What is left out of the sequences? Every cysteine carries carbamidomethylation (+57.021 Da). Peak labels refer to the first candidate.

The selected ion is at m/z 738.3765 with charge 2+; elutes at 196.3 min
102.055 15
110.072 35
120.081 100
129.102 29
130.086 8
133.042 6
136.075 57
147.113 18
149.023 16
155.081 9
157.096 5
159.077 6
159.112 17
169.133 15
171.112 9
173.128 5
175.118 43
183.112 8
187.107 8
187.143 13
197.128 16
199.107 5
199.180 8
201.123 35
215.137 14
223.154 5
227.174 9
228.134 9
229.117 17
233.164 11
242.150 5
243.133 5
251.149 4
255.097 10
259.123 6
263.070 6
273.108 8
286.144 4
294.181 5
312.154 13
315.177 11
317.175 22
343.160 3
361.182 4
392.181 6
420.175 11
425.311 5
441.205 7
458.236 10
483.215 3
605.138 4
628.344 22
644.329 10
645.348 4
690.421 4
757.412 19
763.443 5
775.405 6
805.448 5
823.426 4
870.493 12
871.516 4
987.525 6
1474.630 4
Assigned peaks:
175.118,y1
361.182,y3
458.236,y4
644.329,y6
757.412,y7
870.493,y8
273.108,b2
420.175,b3
441.205,y4-NH3
255.097,b2-H2O
392.181,a3
102.055,immonium E
120.081,immonium F
Possible identities: {"[+42.0106]-TEFWIISVPGER": "99%"}
Formula: C69H102N16O20 | Precursor mass error: -4.9 ppm | Intensity explained: 32% | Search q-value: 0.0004 | Order taken from the database: T1-E2, S7-V8, G10-E11

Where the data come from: The sample under study is from Schistosoma mansoni. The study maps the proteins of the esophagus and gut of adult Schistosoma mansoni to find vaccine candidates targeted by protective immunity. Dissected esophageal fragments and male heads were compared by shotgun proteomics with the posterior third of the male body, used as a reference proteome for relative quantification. Recorded for this sample: material: male posterior third (back end); time: adult, 45 days after mouse infection; sex: male. Digestion protease: trypsin.